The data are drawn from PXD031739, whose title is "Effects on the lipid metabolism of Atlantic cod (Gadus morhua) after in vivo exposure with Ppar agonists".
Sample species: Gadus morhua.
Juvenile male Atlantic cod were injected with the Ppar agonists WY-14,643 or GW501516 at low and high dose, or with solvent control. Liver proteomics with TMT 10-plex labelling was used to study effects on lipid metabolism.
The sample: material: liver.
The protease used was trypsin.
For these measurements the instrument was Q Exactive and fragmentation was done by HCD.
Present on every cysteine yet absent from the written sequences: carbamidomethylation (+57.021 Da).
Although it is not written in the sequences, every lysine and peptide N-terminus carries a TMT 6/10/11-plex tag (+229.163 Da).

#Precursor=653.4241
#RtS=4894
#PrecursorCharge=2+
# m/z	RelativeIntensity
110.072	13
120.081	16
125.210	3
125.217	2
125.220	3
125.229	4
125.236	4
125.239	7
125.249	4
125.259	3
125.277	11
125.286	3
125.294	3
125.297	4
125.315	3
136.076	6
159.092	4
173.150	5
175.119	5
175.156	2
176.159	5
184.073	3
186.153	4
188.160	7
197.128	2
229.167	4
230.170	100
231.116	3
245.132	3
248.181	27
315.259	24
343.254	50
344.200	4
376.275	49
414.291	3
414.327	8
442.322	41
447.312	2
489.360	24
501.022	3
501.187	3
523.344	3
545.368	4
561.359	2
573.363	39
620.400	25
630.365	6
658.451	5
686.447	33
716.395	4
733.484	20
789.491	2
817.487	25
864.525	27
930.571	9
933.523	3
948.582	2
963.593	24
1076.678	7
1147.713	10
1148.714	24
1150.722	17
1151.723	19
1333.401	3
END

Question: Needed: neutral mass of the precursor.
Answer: That works out to 1304.834 Da: (m/z − 1.00728) × 2.

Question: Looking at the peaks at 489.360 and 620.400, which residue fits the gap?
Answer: Difference 131.040, in line with methionine (M) (residue mass 131.040).

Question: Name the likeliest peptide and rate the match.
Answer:
1. LVMLMLK	99%

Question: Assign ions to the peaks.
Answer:
376.275  y1
489.360  y2
620.400  y3
733.484  y4
864.525  y5
963.593  y6
343.254  b1
442.322  b2
573.363  b3
686.447  b4
817.487  b5
930.571  b6
315.259  a1
414.327  a2
545.368  a3
658.451  a4
789.491  a5
231.116  int VM
245.132  int ML
344.200  int VML
230.170  intact tag

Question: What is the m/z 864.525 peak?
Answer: The peak at m/z 864.525 is the ion y5, which here means the last 5 residues (MLMLK), charge 1+.

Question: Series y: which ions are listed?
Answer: y1, y2, y3, y4, y5 and y6.